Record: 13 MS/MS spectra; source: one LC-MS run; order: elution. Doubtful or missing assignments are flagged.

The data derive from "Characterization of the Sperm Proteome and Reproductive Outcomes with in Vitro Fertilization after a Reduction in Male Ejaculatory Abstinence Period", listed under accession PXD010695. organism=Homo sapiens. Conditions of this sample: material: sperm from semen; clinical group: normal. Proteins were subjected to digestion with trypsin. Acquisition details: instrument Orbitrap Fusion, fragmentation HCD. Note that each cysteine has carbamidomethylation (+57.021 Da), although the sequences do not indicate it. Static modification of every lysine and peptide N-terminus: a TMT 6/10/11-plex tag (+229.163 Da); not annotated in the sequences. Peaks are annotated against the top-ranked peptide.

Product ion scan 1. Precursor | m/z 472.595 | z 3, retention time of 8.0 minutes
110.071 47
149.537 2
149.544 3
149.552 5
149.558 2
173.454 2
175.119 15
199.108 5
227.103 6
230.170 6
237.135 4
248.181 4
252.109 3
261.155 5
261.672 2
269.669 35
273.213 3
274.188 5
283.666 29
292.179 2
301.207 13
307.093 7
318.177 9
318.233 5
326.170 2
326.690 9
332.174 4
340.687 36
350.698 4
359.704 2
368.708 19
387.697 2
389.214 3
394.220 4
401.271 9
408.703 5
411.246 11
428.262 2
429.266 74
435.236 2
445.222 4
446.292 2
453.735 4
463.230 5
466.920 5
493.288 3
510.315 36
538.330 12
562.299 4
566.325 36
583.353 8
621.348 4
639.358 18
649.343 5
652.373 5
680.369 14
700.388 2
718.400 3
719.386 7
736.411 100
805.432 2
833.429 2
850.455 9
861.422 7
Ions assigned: {"736.411": "y6", "429.266": "b2", "110.071": "imm. H", "340.687": "b4++", "510.315": "y4", "566.325": "b3", "283.666": "b3++", "368.708": "y6++", "639.358": "y5", "175.119": "y1", "680.369": "b4", "301.207": "b1", "538.330": "a3", "411.246": "y3", "850.455": "y7", "401.271": "a2", "719.386": "y6-NH3", "227.103": "int. PE", "230.170": "cleaved tag", "274.188": "y2", "199.108": "int. PE-CO", "466.920": "p-NH3+++", "652.373": "a4", "463.230": "int. PEVH", "332.174": "b4-NH3++", "621.348": "y5-H2O", "237.135": "int. VH", "394.220": "y3-NH3", "453.735": "b6++", "562.299": "int. PEVHV", "445.222": "b6-NH3++", "252.109": "int. HN", "718.400": "y6-H2O", "493.288": "y4-NH3", "389.214": "b5++", "273.213": "a1", "833.429": "y7-NH3", "326.170": "int. PEV", "359.704": "y6-H2O++"}
Likeliest peptide: AQHNPEVHVR, probability 0.99
Modifications: only the fixed ones; Intensity explained: 81%; Protein's organism: Homo sapiens; Residues whose order the peaks leave open: none

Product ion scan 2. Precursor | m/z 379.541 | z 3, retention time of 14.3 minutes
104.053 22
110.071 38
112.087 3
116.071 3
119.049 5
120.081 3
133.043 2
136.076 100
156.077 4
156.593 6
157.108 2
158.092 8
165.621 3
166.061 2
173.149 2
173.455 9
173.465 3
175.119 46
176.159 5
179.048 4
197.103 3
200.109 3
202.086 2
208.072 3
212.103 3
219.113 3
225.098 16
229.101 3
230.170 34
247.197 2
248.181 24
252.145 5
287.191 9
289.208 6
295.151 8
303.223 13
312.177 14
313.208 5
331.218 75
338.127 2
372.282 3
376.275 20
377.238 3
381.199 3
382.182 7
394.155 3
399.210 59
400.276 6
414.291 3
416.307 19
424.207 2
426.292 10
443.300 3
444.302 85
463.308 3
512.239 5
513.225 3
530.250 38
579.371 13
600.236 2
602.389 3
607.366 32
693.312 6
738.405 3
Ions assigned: {"136.076": "imm. Y", "444.302": "b2", "331.218": "b1", "399.210": "y3", "175.119": "y1", "530.250": "y4", "110.071": "imm. H", "230.170": "cleaved tag", "607.366": "b3", "104.053": "imm. M", "416.307": "a2", "225.098": "int. SH", "312.177": "y2", "303.223": "a1", "579.371": "a3", "426.292": "b2-H2O", "295.151": "y2-NH3", "158.092": "y1-NH3", "382.182": "y3-NH3", "693.312": "y5", "156.593": "y2++", "512.239": "y4-H2O", "112.087": "imm. R-NH3", "200.109": "y3++", "197.103": "int. SH-CO", "513.225": "y4-NH3", "738.405": "b4", "381.199": "y3-H2O", "157.108": "y1-H2O"}
Likeliest peptide: TLYMSHR, probability 0.99
Modifications: only the fixed ones; Intensity explained: 80%; Protein's organism: Homo sapiens; Residues whose order the peaks leave open: none

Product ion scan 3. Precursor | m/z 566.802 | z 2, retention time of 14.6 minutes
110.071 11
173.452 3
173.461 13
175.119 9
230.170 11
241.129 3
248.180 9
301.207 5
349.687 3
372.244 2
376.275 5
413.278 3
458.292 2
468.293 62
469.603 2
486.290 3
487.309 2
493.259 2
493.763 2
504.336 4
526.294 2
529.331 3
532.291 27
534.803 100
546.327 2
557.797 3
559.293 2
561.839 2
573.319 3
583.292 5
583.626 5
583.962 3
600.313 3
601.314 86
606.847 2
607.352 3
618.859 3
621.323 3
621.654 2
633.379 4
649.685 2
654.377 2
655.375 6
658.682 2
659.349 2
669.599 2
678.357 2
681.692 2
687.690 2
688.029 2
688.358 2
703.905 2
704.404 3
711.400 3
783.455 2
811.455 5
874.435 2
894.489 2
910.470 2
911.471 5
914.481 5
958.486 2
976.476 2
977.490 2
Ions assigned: {"534.803": "p-CH4SO++", "601.314": "b4", "468.293": "y4-CH4SO", "532.291": "y4", "230.170": "cleaved tag", "175.119": "y1", "811.455": "b6", "301.207": "b1", "573.319": "a4", "486.290": "b3", "557.797": "p-H2O++", "783.455": "a6", "894.489": "b7-CH4SO", "372.244": "b2", "958.486": "b7", "458.292": "a3"}
Likeliest peptide: AANDPLM(+15.99)R, probability 0.98
Modifications: oxidation on M7; Intensity explained: 67%; Protein's organism: Homo sapiens; Residues whose order the peaks leave open: P5-L6

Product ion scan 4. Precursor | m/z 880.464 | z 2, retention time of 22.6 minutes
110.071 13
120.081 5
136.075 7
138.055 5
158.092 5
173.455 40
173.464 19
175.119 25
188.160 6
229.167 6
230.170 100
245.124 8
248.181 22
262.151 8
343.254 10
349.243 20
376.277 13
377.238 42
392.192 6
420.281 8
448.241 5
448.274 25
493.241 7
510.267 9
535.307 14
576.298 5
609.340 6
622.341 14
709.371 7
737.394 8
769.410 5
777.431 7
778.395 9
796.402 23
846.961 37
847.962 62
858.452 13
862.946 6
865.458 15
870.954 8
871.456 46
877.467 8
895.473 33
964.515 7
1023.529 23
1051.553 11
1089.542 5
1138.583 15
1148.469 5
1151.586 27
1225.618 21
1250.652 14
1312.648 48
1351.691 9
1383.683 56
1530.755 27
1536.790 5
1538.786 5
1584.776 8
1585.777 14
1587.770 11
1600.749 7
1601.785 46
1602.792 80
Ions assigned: {"230.170": "cleaved tag", "1383.683": "y13", "1312.648": "y12", "871.456": "p-H2O++", "377.238": "b1", "895.473": "b7", "1151.586": "b9", "448.274": "b2", "175.119": "y1", "1023.529": "b8", "796.402": "b6", "1225.618": "y11", "349.243": "a1", "1138.583": "y10", "865.458": "y7", "1250.652": "b10", "535.307": "b3", "622.341": "b4", "1051.553": "y9", "510.267": "y4", "1351.691": "b11", "778.395": "b6-H2O", "245.124": "y2-NH3", "420.281": "a2", "877.467": "b7-H2O", "737.394": "y6", "262.151": "y2", "709.371": "b5", "964.515": "y8", "493.241": "y4-NH3", "392.192": "y3-NH3", "609.340": "y5", "120.081": "imm. F", "158.092": "y1-NH3"}
Likeliest peptide: FASSSSVQQVTFSR, probability 0.99
Modifications: only the fixed ones; Intensity explained: 58%; Protein's organism: Homo sapiens; Residues whose order the peaks leave open: none

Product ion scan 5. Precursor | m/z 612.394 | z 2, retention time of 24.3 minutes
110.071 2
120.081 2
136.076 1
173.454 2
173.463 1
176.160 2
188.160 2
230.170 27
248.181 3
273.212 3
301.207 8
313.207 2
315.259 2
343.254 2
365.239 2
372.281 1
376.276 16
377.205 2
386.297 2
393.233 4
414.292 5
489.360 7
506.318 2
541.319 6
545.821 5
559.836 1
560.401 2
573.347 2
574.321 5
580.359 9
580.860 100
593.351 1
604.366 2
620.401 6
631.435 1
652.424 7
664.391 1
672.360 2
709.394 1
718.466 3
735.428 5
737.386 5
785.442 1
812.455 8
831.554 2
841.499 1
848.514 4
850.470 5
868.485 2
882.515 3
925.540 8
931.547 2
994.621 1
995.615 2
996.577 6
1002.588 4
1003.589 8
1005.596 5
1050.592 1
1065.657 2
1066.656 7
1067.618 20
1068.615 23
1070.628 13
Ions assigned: {"230.170": "cleaved tag", "376.276": "y1", "489.360": "y2", "735.428": "b5", "393.233": "b1", "848.514": "b6", "718.466": "y5", "831.554": "y6", "506.318": "b2", "365.239": "a1", "560.401": "y3", "631.435": "y4", "593.351": "b3", "664.391": "b4", "136.076": "imm. Y"}
Likeliest peptide: YLSAALK, probability 0.90
Modifications: only the fixed ones; Intensity explained: 20%; Protein's organism: Homo sapiens; Residues whose order the peaks leave open: none

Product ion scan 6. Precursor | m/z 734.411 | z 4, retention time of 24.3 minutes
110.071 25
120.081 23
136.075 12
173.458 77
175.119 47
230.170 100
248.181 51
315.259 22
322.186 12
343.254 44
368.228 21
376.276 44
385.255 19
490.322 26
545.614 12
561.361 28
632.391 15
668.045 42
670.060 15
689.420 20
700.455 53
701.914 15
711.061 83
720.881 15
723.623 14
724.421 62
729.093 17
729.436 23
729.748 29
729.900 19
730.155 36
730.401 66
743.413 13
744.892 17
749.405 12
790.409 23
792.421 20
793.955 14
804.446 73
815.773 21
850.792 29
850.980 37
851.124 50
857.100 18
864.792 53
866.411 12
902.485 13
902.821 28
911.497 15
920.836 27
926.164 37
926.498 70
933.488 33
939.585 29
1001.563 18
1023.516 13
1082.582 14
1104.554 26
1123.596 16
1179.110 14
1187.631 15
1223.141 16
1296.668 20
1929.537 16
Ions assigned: {"230.170": "cleaved tag", "711.061": "y16+++", "804.446": "b5", "730.401": "p-NH3++++ M+1", "724.421": "y10++", "864.792": "y20+++", "248.181": "y4+++", "851.124": "b18+++ M+1", "175.119": "y1", "343.254": "b1", "668.045": "y15+++", "850.980": "y12-NH3++", "730.155": "p-NH3++++", "933.488": "b6", "850.792": "b18+++", "561.361": "b3", "920.836": "b20+++", "490.322": "b2", "1104.554": "b8", "120.081": "imm. F", "315.259": "a1", "815.773": "y19+++", "368.228": "y3-NH3", "689.420": "b4", "1296.668": "y20++", "729.900": "p-H2O++++", "385.255": "y3", "1001.563": "y15++", "1223.141": "y19++", "1123.596": "y17++", "1187.631": "y18++", "1179.110": "y18-NH3++", "793.955": "y11-NH3++", "749.405": "y17+++", "136.075": "imm. Y"}
Likeliest peptide: IFAQDENGINRPVCSYVKPLR, probability 0.90
Modifications: only the fixed ones; Intensity explained: 63%; Protein's organism: Homo sapiens; Residues whose order the peaks leave open: N7-G8, I9-R11, P12-V17, P19-L20

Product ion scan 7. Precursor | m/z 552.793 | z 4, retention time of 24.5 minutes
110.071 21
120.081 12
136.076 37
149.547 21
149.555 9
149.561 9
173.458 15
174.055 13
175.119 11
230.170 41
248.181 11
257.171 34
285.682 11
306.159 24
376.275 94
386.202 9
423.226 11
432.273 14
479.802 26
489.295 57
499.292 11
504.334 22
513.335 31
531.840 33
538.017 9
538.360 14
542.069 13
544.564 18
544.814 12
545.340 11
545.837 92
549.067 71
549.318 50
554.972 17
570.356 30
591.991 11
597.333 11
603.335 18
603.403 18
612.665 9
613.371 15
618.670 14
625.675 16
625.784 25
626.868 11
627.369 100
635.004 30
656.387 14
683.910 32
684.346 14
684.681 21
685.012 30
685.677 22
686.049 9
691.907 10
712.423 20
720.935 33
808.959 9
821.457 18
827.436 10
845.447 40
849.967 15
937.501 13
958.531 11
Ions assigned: {"230.170": "cleaved tag", "635.004": "b12+++", "479.802": "b4++", "625.784": "y10++", "306.159": "y2", "821.457": "b10-H2O++", "656.387": "b7-NH3++", "175.119": "y1", "591.991": "b11+++", "691.907": "b8-NH3++"}
Likeliest peptide: KIEEVRDAMENEMR, probability 0.90
Modifications: only the fixed ones; Intensity explained: 14%; Protein's organism: Homo sapiens; Residues whose order the peaks leave open: K1-E4, V5-N11

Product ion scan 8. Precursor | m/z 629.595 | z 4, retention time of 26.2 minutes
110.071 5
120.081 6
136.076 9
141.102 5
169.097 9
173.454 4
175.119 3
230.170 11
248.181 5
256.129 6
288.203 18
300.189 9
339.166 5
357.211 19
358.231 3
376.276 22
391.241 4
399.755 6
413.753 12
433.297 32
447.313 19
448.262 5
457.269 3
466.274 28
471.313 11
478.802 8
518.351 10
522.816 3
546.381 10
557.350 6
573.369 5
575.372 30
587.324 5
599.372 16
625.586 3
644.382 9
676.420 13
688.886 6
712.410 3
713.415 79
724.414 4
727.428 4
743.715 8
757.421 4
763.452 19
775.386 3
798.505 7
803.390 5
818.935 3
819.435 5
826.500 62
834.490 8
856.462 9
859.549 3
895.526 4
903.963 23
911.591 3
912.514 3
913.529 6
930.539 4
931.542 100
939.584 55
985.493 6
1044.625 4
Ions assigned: {"433.297": "y2", "903.963": "b12++", "376.276": "y1", "230.170": "cleaved tag", "546.381": "y3", "644.382": "b4", "856.462": "b6", "136.076": "imm. Y", "985.493": "b13++", "120.081": "imm. F", "557.350": "b3", "724.414": "b9++"}
Likeliest peptide: VVESPDFSKDEDYLGK, probability 0.99
Modifications: only the fixed ones; Intensity explained: 18%; Protein's organism: Homo sapiens; Residues whose order the peaks leave open: V1-E3, P5-D6, F7-K9, D10-D12

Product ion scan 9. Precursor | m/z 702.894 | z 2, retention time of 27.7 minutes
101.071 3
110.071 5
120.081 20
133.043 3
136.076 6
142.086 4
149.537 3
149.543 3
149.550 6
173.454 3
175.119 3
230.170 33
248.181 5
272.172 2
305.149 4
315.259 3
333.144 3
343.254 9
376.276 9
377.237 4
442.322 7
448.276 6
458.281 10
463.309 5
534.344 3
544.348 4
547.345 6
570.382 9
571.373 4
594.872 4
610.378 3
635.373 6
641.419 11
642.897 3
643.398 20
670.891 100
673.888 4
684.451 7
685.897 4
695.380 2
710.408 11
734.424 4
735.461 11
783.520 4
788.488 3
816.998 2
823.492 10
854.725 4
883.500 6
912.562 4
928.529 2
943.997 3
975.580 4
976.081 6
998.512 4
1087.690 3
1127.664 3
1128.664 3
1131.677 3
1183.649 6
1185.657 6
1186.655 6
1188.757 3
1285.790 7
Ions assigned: {"670.891": "p-CH4SO++", "230.170": "cleaved tag", "458.281": "b2", "343.254": "b1", "684.451": "b4", "883.500": "y8-CH4SO", "912.562": "b6", "783.520": "b5", "571.373": "b3", "175.119": "y1", "315.259": "a1"}
Likeliest peptide: LDILVENM(+15.99)GR, probability 0.70; LDLLVENM(+15.99)GR, probability 0.20
Probably co-isolated: FAVYLPPKAETGK [z=3] - y1 376.276, b2 448.276, y3 534.344, b3 547.345, b4 710.408, y5 734.424, b5 823.492, y8 1285.790

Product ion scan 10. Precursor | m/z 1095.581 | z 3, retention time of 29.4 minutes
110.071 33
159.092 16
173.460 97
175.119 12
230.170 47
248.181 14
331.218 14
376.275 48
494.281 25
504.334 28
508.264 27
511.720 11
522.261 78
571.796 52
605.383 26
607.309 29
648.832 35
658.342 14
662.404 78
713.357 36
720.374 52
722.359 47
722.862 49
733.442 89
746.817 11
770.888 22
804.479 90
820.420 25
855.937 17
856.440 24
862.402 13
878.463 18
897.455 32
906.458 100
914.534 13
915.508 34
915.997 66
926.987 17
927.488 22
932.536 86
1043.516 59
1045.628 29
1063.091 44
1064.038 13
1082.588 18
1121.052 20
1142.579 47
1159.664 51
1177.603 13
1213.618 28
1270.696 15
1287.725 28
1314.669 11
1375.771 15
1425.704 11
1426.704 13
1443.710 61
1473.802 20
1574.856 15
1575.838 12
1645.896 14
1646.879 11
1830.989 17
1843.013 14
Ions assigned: {"906.458": "b5", "804.479": "y6", "733.442": "y5", "932.536": "y7", "522.261": "b6++", "662.404": "y4", "1443.710": "b10", "1043.516": "b6", "720.374": "b4", "571.796": "b7++", "1159.664": "y9", "722.862": "b10++ M+1", "376.275": "y1", "1142.579": "b7", "230.170": "cleaved tag", "722.359": "b10++", "713.357": "b10-H2O++", "648.832": "b9-H2O++", "915.508": "y7-NH3", "110.071": "imm. H", "897.455": "b14-H2O++", "1045.628": "y8", "607.309": "b8++", "1213.618": "b8", "504.334": "y2", "1287.725": "y10", "605.383": "y3", "820.420": "b12++", "494.281": "b2", "856.440": "b13++ M+1", "770.888": "b11++", "1473.802": "y11", "878.463": "a5", "855.937": "b13++", "159.092": "imm. W", "1574.856": "y12", "1270.696": "y10-NH3", "331.218": "b1", "1645.896": "y13", "914.534": "y7-H2O", "1426.704": "b10-H2O M+1", "1314.669": "b9", "1425.704": "b10-H2O"}
Likeliest peptide: TYPEWHVATEPVATWQNIQAAGTQK, probability 0.99
Modifications: only the fixed ones; Intensity explained: 77%; Protein's organism: Homo sapiens; Residues whose order the peaks leave open: P3-E4

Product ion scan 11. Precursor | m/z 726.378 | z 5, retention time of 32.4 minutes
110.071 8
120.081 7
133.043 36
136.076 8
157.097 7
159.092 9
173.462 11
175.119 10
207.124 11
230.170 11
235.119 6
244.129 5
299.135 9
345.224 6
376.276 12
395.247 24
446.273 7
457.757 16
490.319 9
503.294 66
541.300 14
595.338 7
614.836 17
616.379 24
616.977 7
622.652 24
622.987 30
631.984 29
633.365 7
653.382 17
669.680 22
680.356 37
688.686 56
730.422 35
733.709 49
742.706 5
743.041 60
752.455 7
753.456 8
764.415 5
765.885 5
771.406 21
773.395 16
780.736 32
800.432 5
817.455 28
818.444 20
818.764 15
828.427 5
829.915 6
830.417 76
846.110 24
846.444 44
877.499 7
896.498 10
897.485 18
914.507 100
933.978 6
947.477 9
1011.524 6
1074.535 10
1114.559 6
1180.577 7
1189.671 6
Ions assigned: {"914.507": "y9", "830.417": "b9++", "503.294": "y5", "743.041": "b14+++", "688.686": "b13+++", "680.356": "b7++", "133.043": "imm. C(cam)", "730.422": "y7", "780.736": "b15+++", "631.984": "b11+++", "817.455": "y8", "616.379": "y6", "395.247": "b3++", "669.680": "b12+++", "897.485": "y9-NH3", "614.836": "b6++", "773.395": "b8++", "457.757": "y9++", "541.300": "b5++", "207.124": "int. PH-CO", "230.170": "cleaved tag", "896.498": "y9-H2O", "1074.535": "y10", "175.119": "y1", "299.135": "int. PSN", "947.477": "b11++", "159.092": "imm. W", "110.071": "imm. H", "136.076": "imm. Y", "446.273": "y4", "120.081": "imm. F", "235.119": "int. PH", "345.224": "y3", "800.432": "y8-NH3"}
Likeliest peptide: SKDYEFMWNPHLGYILTCPSNLGTGLR, probability 0.99
Modifications: only the fixed ones; Intensity explained: 68%; Protein's organism: Homo sapiens; Residues whose order the peaks leave open: S1-D3, Y4-E5, P10-H11, L16-T17, G25-L26

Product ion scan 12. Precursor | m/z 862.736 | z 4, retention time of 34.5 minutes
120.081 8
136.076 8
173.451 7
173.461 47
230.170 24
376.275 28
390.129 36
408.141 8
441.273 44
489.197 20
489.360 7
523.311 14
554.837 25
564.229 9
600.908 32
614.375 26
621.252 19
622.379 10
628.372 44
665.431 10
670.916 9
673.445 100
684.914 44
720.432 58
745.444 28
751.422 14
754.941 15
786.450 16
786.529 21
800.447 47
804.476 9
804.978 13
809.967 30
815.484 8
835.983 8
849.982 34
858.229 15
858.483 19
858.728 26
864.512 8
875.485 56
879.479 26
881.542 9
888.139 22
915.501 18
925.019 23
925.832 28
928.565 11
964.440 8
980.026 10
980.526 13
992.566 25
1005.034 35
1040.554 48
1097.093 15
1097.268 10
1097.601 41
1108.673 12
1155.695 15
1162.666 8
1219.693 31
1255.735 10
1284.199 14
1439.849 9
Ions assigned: {"673.445": "y4", "720.432": "b11++", "875.485": "y11++", "1040.554": "y14++", "800.447": "b12++", "441.273": "b6++", "684.914": "b10++", "628.372": "b9++", "1005.034": "y13++", "849.982": "b13++", "600.908": "y7++", "809.967": "y10++", "376.275": "y1", "745.444": "y9++", "925.832": "b20+++", "858.728": "p-NH3++++ M+1", "554.837": "b8++", "230.170": "cleaved tag", "925.019": "y12++", "888.139": "b19+++", "786.529": "y5", "858.483": "p-NH3++++", "915.501": "b14++", "858.229": "p-H2O++++", "1097.093": "y15++", "1284.199": "y18++", "980.526": "b15++ M+1", "1108.673": "b8", "665.431": "y8++", "980.026": "b15++", "1255.735": "b9", "881.542": "b6", "1439.849": "b11", "864.512": "b6-NH3", "120.081": "imm. F", "489.360": "y2"}
Likeliest peptide: LVRPADINFLACVMECEGKLPSLK, probability 0.99
Modifications: only the fixed ones; Intensity explained: 67%; Protein's organism: Homo sapiens; Residues whose order the peaks leave open: L1-D6, I7-N8, G18-K19, P21-S22

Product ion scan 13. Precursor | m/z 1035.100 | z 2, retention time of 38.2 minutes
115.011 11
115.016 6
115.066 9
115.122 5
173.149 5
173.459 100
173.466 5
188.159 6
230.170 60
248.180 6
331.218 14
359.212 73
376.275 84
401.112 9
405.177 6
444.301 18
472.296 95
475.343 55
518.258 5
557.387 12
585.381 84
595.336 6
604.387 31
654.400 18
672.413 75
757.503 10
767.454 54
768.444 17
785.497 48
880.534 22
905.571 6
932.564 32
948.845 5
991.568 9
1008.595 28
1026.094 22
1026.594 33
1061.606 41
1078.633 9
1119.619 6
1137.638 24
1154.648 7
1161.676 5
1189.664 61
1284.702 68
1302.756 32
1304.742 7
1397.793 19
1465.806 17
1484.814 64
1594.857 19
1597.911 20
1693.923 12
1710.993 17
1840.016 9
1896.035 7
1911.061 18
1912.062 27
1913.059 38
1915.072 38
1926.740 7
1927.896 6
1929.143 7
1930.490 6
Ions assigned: {"472.296": "b2", "585.381": "b3", "376.275": "y1", "672.413": "b4", "359.212": "b1", "1284.702": "y8", "1484.814": "y10", "1189.664": "b8", "230.170": "cleaved tag", "475.343": "y2", "767.454": "y4", "785.497": "b5", "1061.606": "b7", "1026.594": "p-NH3++", "932.564": "b6", "1302.756": "b9", "604.387": "y3", "1008.595": "y6", "1137.638": "y7", "880.534": "y5", "1026.094": "p-H2O++", "1597.911": "y11", "1594.857": "b11", "1397.793": "y9", "654.400": "b4-H2O", "444.301": "a2", "1465.806": "b10", "1710.993": "y12", "331.218": "a1", "557.387": "a3", "1693.923": "b12", "757.503": "a5", "991.568": "y6-NH3", "405.177": "int. FEQ", "1119.619": "y7-H2O", "1161.676": "a8", "518.258": "int. IFEQ"}
Likeliest peptide: ELISIFEQIYEVK, probability 0.99
Modifications: only the fixed ones; Intensity explained: 77%; Protein's organism: Homo sapiens; Residues whose order the peaks leave open: none